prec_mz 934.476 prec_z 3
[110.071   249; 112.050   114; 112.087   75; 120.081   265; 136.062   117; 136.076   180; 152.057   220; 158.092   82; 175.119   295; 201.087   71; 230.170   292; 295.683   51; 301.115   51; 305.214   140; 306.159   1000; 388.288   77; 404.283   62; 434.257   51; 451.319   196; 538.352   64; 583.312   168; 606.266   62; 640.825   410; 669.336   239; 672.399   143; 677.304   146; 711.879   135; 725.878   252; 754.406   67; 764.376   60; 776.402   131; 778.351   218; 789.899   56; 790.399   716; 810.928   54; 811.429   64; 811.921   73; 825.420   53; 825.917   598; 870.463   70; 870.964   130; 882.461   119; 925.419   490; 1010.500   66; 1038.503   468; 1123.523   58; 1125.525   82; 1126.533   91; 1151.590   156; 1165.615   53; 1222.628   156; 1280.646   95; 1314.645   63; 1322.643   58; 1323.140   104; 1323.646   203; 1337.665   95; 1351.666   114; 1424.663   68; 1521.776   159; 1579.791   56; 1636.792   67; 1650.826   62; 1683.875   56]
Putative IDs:
- (tmtpro)-ERVPYTDDGLEAIIFTAQGDMR (confident, 99%)
Modified residues: a TMTpro tag on the N-terminus; Molecular formula: C116[13C]7H194N30[15N]2O40S; Monoisotopic mass: 2800.4026 Da; Matched intensity: 70%; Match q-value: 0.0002; Protein's organism: Homo sapiens; Order not shown by the fragments: V3-D7, Q18-D20
Matched peaks:
* 112.09 = imm(R-NH3)
* 120.08 = imm(F)
* 136.08 = imm(Y)
* 158.09 = y1-NH3
* 175.12 = y1
* 201.09 = int(EA)
* 295.68 = b2++
* 301.12 = int(QGD)
* 305.21 = tag ion
* 306.16 = y2
* 434.26 = b1
* 583.31 = b7++
* 606.27 = y5
* 640.83 = b8++
* 669.34 = b9++
* 672.40 = b3-NH3
* 677.30 = y6
* 725.88 = b10++
* 778.35 = y7
* 790.40 = b11++
* 825.92 = b12++
* 882.46 = b13++
* 925.42 = y8
* 1038.50 = y9
* 1151.59 = y10
* 1165.62 = b7
* 1222.63 = y11
* 1280.65 = b8
* 1337.67 = b9
* 1351.67 = y12
* 1521.78 = y14
* 1579.79 = b11
* 1636.79 = y15
* 1650.83 = b12

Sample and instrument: Sample: Homo sapiens. Digestion enzyme: trypsin. Spectra from Orbitrap Exploris 480, fragmentation method HCD.